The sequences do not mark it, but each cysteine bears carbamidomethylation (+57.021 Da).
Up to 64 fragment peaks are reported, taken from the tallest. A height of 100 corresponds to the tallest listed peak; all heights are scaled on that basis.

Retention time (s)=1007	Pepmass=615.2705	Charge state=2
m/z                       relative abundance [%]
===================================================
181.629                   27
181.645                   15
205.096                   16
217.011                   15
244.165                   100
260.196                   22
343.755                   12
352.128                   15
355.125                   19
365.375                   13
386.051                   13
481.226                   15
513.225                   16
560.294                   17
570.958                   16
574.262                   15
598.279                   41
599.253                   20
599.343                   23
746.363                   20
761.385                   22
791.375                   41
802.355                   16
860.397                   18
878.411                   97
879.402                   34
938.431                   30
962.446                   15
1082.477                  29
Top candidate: FGM[+15.9949]SGSEEELK, 99%
Molecular formula: C51H80N12O21S; Calculated monoisotopic mass: 1228.5282 Da; Bond coverage: 4 of 10; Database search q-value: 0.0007; Protein: Phospholipid-transporting ATPase DNF2 (DNF2, Q12675); Observed mass: 1228.526 Da; Residues whose order the peaks leave open: F1-G2, G5-E9, L10-K11
Labelled peaks: 260.196 = y2, 791.375 = y7, 878.411 = y8, 513.225 = y9²⁺, 205.096 = b2, 352.128 = b3, 860.397 = y8-H2O, 481.226 = y9-CH4SO²⁺

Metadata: Taxon: Saccharomyces cerevisiae. Experimental condition: strain: BY4741; material: isolated vacuoles; genotype: wild type; time: stationary phase. Enzyme used for proteolysis: trypsin. Spectra from Orbitrap Eclipse, fragmentation method HCD.